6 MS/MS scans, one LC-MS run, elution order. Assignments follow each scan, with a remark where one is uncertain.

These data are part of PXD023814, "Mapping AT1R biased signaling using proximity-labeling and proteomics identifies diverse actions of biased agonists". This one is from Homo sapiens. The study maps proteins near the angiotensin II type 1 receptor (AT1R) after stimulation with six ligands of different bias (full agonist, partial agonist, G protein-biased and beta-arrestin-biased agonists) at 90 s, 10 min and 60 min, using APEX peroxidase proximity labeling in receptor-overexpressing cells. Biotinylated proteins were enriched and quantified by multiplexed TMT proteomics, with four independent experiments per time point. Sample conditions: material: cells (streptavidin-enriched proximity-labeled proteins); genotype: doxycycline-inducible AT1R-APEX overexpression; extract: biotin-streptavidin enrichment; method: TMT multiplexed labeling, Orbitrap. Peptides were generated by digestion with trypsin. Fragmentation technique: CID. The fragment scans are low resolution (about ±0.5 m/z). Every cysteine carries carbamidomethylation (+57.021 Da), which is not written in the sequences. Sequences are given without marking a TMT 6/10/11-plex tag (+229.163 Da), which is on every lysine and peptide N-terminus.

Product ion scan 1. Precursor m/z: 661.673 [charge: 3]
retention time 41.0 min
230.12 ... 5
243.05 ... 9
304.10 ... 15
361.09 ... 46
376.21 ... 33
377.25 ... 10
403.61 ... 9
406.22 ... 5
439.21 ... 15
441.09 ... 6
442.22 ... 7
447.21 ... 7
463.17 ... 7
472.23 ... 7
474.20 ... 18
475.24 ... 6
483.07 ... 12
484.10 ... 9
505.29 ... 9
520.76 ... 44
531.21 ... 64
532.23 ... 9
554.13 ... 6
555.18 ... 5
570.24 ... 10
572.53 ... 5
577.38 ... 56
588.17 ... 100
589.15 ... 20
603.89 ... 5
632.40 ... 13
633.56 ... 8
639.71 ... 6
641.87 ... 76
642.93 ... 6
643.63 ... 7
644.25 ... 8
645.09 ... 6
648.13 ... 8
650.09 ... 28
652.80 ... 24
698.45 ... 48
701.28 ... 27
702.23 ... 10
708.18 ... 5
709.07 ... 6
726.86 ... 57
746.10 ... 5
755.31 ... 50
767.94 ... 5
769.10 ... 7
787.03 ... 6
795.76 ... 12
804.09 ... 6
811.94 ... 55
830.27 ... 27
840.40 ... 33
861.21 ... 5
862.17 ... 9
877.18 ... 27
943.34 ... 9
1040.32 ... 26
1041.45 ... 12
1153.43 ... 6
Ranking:
  DAFQN[+0.9840]AYLELGGLGER [more likely than not, 75%]
  DAFQ[+0.9840]NAYLELGGLGER [less likely, 20%]
Annotated peaks under the best match:
304.10: y2
361.09: y3
403.61: b5²⁺
439.21: b6²⁺
463.17: y9-H2O²⁺
472.23: y9²⁺
474.20: y4
475.24: y4+i
520.76: b7²⁺
531.21: y5
532.23: y5+i
570.24: y6-H2O
577.38: b8²⁺
588.17: y6
641.87: b9²⁺
698.45: b10²⁺
701.28: y7
702.23: y7+i
726.86: b11²⁺
755.31: b12²⁺
811.94: b13²⁺
830.27: y8
840.40: b14²⁺
877.18: b6
943.34: y9
1040.32: b7
1041.45: b7+i
1153.43: b8

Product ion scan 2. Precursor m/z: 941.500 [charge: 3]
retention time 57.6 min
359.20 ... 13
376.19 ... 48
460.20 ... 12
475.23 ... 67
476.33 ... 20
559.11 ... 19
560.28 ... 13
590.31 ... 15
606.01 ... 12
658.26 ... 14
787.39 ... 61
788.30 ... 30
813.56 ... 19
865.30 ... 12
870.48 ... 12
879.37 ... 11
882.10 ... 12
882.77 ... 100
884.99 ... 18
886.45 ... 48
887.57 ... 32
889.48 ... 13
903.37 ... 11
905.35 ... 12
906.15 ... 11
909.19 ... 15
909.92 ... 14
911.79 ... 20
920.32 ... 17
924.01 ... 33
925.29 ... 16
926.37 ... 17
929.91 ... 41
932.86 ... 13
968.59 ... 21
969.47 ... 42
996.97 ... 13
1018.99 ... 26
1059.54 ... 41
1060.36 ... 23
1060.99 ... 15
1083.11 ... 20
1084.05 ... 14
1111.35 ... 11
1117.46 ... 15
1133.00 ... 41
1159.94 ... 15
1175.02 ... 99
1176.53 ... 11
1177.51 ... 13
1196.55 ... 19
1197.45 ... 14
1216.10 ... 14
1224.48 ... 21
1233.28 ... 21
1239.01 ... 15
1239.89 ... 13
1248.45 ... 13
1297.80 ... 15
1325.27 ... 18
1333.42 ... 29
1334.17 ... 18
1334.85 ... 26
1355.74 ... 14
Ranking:
  ETVVEVPQVTWEDIGGLEDVK plus a sodium ion in place of a proton (+21.982 Da), site not determined [highly likely, 90%]
Annotated peaks:
359.20: b1 or y1-NH3
376.19: y1
460.20: b2
475.23: y2
476.33: y2+i
559.11: b3
590.31: y3
658.26: b4
787.39: b5
788.30: b5+i
882.77: b13²⁺
886.45: b6
887.57: b6+i
889.48: y6
920.32: y14²⁺
929.91: b14-H2O²⁺
969.47: y15²⁺
1018.99: y16²⁺
1059.54: y8
1060.36: y8+i
1083.11: y17²⁺
1117.46: b18²⁺
1133.00: y18²⁺
1175.02: b19²⁺
1196.55: y9
1197.45: y9+i

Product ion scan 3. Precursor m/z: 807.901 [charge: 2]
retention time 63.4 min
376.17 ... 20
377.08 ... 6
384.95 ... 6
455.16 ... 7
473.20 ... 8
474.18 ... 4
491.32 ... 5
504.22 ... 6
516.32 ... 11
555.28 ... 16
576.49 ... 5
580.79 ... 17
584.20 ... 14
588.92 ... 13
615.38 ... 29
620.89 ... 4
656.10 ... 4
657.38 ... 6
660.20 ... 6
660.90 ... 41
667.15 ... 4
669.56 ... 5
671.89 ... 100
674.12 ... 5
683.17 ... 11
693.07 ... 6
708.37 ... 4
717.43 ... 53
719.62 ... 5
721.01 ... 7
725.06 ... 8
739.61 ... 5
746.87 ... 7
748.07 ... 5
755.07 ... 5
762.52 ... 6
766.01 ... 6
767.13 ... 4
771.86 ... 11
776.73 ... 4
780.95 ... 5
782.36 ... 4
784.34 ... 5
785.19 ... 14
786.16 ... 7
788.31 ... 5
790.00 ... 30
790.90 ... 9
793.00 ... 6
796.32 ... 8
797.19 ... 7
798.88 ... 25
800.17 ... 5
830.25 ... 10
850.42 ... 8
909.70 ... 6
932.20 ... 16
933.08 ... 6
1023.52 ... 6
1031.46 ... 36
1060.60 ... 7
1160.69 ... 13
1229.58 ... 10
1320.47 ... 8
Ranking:
  DPITEFVECLY [almost certain, 99%]
Annotated peaks:
455.16: y3
555.28: b3
584.20: y4
656.10: b4
683.17: y5
785.19: b5
786.16: b5+i
798.88: prec-H2O²⁺
830.25: y6
932.20: b6
933.08: b6+i
1031.46: b7
1160.69: b8
1320.47: b9

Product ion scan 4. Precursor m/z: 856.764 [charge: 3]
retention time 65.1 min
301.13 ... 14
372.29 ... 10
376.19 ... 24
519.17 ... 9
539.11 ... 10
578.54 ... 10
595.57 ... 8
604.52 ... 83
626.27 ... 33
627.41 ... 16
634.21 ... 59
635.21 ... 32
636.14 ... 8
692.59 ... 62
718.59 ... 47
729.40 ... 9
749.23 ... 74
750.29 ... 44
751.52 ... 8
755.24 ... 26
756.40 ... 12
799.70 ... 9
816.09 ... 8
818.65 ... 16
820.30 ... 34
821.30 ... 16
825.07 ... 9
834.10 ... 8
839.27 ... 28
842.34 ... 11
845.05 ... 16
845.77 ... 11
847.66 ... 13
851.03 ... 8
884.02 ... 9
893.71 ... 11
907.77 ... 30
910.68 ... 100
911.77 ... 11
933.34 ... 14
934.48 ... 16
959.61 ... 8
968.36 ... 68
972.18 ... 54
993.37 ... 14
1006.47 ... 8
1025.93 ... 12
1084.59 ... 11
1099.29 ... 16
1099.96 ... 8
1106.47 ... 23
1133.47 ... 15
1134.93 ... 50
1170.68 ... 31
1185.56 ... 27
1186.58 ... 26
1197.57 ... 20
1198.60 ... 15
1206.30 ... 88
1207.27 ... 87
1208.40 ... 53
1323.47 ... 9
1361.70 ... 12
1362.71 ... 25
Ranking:
  AAFDDAIAELDTLSEESYK + a sodium ion in place of a proton (+21.982 Da) (site open) [highly likely, 90%]
Annotated peaks:
301.13: b1
376.19: y1
519.17: b3
539.11: y2
626.27: y3
627.41: y3+i
634.21: b4
635.21: b4+i
718.59: y10²⁺
749.23: b5
750.29: b5+i
755.24: y4
756.40: y4+i
818.65: y12²⁺
820.30: b6
821.30: b6+i
851.03: prec-H2O³⁺
910.68: y14²⁺
933.34: b7
959.61: y15-NH3²⁺
968.36: y15²⁺
972.18: b16²⁺
993.37: y6
1006.47: b17-H2O²⁺
1025.93: y16²⁺
1099.29: y17²⁺
1106.47: y7
1133.47: b9
1134.93: y18²⁺
1361.70: b11

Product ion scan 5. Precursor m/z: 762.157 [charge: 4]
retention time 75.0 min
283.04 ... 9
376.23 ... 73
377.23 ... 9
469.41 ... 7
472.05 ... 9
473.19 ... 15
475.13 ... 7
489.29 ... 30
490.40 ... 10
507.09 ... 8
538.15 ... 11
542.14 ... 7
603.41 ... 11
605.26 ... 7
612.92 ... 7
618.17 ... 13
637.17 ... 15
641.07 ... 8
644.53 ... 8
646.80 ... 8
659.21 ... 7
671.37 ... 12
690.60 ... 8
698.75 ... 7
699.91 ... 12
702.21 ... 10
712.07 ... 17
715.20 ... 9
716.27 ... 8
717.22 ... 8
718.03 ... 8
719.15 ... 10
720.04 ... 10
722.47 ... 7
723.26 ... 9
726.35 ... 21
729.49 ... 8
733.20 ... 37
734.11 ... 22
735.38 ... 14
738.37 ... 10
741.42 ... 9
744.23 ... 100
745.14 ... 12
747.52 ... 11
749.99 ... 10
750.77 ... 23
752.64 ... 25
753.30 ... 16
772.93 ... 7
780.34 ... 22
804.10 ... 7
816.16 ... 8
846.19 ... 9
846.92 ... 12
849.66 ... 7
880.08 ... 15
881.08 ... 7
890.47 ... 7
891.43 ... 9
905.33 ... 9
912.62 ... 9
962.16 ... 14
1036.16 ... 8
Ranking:
  LDGETTDLQDQIAELQAQIDELK as its M+1 isotope [highly likely, 90%]
Annotated peaks:
376.23: y1
377.23: y1+i
489.29: y2
490.40: y2+i
618.17: y3
723.26: b11²⁺
733.20: y4
734.11: y4+i
744.23: y11²⁺
846.19: b6 or y5
880.08: b14²⁺
1036.16: b17²⁺

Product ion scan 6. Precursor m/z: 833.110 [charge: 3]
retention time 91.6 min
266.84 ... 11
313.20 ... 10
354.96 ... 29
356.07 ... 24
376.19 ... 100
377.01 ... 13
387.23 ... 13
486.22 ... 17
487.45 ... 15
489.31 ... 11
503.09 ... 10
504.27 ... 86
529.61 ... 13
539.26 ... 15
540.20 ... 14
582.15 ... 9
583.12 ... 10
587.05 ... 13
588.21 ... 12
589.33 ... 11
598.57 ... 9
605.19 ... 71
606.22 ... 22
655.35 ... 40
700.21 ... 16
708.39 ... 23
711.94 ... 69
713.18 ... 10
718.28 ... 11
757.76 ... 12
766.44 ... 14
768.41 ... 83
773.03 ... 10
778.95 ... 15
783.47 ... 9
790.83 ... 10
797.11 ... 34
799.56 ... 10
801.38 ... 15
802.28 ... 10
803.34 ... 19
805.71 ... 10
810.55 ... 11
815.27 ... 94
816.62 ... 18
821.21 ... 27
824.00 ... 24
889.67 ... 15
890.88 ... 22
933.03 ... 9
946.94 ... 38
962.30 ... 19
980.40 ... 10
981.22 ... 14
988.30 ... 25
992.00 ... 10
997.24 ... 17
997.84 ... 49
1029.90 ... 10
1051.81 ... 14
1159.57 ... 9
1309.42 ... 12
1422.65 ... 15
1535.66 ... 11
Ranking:
  FYPEDVAEELIQ[+0.9840]DITQK [almost certain, 98%]
Annotated peaks:
376.19: y1
486.22: y2-H2O
504.27: y2
605.19: y3
606.22: y3+i
655.35: b9²⁺
711.94: b10²⁺
718.28: y4
766.44: b4
768.41: b11²⁺
824.00: b12-H2O²⁺
946.94: b14²⁺
962.30: y6 or b6-H2O
980.40: b6
997.84: b15²⁺
1309.42: b9
1422.65: b10
1535.66: b11